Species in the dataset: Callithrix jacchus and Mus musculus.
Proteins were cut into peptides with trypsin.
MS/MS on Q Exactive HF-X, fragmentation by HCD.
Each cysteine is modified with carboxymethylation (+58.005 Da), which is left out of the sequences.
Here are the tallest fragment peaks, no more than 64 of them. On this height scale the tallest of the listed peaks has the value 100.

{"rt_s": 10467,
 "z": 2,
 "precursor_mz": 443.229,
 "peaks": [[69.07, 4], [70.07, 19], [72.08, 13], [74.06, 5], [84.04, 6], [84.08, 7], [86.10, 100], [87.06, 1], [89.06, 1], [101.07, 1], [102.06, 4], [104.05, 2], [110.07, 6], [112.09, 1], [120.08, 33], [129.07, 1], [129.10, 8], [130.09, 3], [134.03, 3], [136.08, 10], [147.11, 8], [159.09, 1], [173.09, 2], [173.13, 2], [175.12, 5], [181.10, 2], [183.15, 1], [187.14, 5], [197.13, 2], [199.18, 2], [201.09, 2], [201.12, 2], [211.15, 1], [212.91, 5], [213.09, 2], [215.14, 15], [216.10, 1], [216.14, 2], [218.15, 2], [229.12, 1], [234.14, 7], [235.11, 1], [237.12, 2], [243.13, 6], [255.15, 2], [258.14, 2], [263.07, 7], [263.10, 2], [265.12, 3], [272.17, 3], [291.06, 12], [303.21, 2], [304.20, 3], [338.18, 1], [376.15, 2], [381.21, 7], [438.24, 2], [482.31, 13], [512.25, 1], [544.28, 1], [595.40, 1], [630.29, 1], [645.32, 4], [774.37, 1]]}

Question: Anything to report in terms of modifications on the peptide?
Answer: No, nothing to report.

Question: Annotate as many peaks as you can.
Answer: 175.12 = y1, 272.17 = y2, 482.31 = y4, 595.40 = y5, 291.06 = b2, 255.15 = y2-NH3, 134.03 = a1, 263.07 = a2, 376.15 = a3, 183.15 = int LP-CO, 211.15 = int LP, 215.14 = int EL-CO, 243.13 = int EL, 70.07 = imm. P, 84.04 = imm. E-H2O, 86.10 = imm. L/I, 102.06 = imm. E, 112.09 = imm. R-NH3

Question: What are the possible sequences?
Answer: {"CELPLPR": 0.90}

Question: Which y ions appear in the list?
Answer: y1, y2, y4 and y5.

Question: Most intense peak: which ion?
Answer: The signal at m/z 86.10 corresponds to imm. L/I, namely the immonium ion of leucine or isoleucine.

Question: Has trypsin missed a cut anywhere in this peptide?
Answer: Count: 0.